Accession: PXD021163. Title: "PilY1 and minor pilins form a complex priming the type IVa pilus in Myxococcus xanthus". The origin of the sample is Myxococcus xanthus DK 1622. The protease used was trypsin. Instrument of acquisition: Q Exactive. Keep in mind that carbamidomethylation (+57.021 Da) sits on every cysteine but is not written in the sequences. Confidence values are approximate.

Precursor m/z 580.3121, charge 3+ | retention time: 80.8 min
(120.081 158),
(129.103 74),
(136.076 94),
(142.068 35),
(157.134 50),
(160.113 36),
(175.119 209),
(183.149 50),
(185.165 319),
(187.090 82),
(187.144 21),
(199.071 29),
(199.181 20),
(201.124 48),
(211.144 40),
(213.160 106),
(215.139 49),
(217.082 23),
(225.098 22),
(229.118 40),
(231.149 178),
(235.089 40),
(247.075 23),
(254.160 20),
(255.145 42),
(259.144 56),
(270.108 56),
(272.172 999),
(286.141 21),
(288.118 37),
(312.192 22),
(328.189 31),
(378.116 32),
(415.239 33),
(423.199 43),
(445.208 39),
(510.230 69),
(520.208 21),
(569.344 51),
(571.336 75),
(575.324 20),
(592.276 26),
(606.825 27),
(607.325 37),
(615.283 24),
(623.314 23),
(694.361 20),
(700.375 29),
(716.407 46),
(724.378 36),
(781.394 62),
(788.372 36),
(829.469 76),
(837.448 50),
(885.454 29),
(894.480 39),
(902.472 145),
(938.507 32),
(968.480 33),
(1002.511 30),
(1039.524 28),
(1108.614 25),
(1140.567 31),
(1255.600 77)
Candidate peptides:
1. VLDTAMTLISHGLDPR	almost certain, 99%
Formula: C75H127N21O24S
Monoisotopic mass: 1737.9084 Da
Mass error: +3.5 ppm
Protein's organism: Myxococcus xanthus
Neutral mass: 1737.914 Da
Labelled peaks:
(120.081 158) <?>,
(129.103 74) <?>,
(136.076 94) <?>,
(142.068 35) <?>,
(157.134 50) <?>,
(160.113 36) <?>,
(175.119 209) <y1>,
(183.149 50) <?>,
(185.165 319) <a2>,
(187.090 82) <?>,
(187.144 21) <internal TL-CO>,
(199.071 29) <internal DT-H2O>,
(199.181 20) <?>,
(201.124 48) <internal IS>,
(211.144 40) <?>,
(213.160 106) <b2>,
(215.139 49) <internal TL>,
(217.082 23) <internal DT>,
(225.098 22) <internal SH>,
(229.118 40) <internal LD>,
(231.149 178) <?>,
(235.089 40) <?>,
(247.075 23) <?>,
(254.160 20) <y2-H2O>,
(255.145 42) <y2-NH3>,
(259.144 56) <?>,
(270.108 56) <internal DTA-H2O>,
(272.172 999) <y2>,
(286.141 21) <internal GLD>,
(288.118 37) <internal DTA>,
(312.192 22) <?>,
(328.189 31) <b3>,
(378.116 32) <?>,
(415.239 33) <?>,
(423.199 43) <internal HGLD>,
(445.208 39) <?>,
(510.230 69) <?>,
(520.208 21) <?>,
(569.344 51) <?>,
(571.336 75) <?>,
(575.324 20) <?>,
(592.276 26) <?>,
(606.825 27) <?>,
(607.325 37) <?>,
(615.283 24) <?>,
(623.314 23) <?>,
(694.361 20) <y6>,
(700.375 29) <?>,
(716.407 46) <?>,
(724.378 36) <?>,
(781.394 62) <y7>,
(788.372 36) <?>,
(829.469 76) <?>,
(837.448 50) <?>,
(885.454 29) <?>,
(894.480 39) <y8>,
(902.472 145) <?>,
(938.507 32) <?>,
(968.480 33) <?>,
(1002.511 30) <?>,
(1039.524 28) <?>,
(1108.614 25) <y10>,
(1140.567 31) <?>,
(1255.600 77) <?>